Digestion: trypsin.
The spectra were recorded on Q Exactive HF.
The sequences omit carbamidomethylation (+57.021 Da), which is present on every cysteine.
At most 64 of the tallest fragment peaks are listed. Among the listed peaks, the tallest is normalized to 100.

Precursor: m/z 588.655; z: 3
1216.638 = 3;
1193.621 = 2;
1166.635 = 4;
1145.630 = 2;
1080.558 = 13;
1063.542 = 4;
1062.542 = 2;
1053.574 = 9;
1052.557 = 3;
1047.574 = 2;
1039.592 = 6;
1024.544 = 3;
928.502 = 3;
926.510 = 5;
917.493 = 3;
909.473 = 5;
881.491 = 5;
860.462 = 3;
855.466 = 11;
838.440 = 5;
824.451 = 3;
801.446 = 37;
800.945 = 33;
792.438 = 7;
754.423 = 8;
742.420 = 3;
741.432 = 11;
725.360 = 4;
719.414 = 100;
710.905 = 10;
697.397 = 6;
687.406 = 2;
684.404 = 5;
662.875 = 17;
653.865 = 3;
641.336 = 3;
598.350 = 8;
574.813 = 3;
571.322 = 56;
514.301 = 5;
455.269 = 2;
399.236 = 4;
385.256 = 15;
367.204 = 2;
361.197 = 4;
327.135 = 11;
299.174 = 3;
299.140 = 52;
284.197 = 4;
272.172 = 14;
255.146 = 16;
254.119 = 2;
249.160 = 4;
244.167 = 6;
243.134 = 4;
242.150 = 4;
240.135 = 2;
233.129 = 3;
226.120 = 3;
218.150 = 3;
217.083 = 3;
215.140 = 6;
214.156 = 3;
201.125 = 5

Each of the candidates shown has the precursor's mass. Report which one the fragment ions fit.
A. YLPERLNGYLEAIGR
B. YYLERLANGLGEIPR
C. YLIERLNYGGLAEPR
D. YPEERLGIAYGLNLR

B, YYLERLANGLGEIPR. Matches (b and y ions) = 1 for A, 19 for B, 2 for C and 1 for D.

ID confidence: 99%
Fragment annotation:
- int. LE-CO, 215.140
- int. LE, 243.134
- y2-NH3, 255.146
- y2, 272.172
- a2, 299.140
- int. LAN, 299.174
- b2, 327.135
- y3, 385.256
- int. LER, 399.236
- y4, 514.301
- y5, 571.322
- y11^2, 598.350
- y12-H2O^2, 653.865
- y12^2, 662.875
- y6, 684.404
- y13-NH3^2, 710.905
- y13^2, 719.414
- b5, 725.360
- y7, 741.432
- y14-NH3^2, 792.438
- y14^2, 800.945
- y14^2 iso1, 801.446
- b6, 838.440
- y8, 855.466
- a7, 881.491
- b7, 909.473
- y9, 926.510
- y10, 1039.592
- a9, 1052.557
- b9-H2O, 1062.542
- b9-NH3, 1063.542
- b9, 1080.558
- b10, 1193.621